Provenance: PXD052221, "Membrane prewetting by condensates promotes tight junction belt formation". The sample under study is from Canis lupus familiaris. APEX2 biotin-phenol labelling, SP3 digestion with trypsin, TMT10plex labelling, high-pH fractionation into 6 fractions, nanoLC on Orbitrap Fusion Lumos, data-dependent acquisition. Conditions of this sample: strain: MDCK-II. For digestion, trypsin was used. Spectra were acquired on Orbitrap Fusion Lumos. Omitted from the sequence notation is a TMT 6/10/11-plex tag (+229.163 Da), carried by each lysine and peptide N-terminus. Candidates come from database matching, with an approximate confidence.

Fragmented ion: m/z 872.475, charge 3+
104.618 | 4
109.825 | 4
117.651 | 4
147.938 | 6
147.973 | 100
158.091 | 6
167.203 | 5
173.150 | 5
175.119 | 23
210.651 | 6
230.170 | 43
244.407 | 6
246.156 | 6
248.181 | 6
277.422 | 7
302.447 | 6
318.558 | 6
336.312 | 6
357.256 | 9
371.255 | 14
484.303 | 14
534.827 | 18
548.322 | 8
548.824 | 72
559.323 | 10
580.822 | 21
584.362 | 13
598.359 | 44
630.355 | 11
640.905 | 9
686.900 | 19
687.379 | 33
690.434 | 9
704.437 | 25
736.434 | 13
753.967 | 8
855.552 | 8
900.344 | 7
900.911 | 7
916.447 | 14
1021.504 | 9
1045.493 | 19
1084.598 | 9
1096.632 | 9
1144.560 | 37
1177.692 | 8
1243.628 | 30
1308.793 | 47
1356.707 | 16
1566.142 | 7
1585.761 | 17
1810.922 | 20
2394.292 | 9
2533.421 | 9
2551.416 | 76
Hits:
1) M(ox)AKPEEVLVVENDQGEVVR: almost certain
Mods: oxidation on M1
Bond coverage: 11 of 18
Taxon: Canis lupus
Residues whose order the peaks leave open: M1-A2, P4-E6, N12-D13, G15-V18
Peak annotations:
y1-NH3: 158.091
y1: 175.119
cleaved tag: 230.170
y5: 559.323
b6^2: 580.822
int. KPE: 584.362
b7^2: 630.355
b8^2: 686.900
y6: 687.379
b9^2: 736.434
y8: 916.447
y9: 1045.493
y17^2: 1084.598
y10: 1144.560
y11: 1243.628
b8-CH4SO: 1308.793
y12: 1356.707
y16: 1810.922